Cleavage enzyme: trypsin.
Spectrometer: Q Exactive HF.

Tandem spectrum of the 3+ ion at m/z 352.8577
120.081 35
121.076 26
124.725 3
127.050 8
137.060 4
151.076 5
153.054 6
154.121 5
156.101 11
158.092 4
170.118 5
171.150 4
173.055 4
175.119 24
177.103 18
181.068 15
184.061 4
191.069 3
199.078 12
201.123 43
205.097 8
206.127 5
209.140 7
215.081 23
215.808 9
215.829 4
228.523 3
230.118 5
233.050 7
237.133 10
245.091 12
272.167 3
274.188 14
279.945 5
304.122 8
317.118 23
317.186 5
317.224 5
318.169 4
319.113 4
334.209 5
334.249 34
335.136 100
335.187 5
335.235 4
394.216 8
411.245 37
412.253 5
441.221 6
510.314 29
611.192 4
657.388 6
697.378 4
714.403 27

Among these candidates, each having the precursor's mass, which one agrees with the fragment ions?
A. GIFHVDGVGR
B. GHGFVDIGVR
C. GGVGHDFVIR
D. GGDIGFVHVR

The answer is D. Ion matches (b and y): 1 for A, 2 for B, 1 for C and 7 for D.

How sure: 0.99
Peak annotations:
ion	m/z
y1	175.119
y2	274.188
y3	411.245
y3++	206.127
y4	510.314
y5	657.388
y6	714.403
y1-NH3	158.092
y3-NH3	394.216
y6-NH3	697.378
imm. F	120.081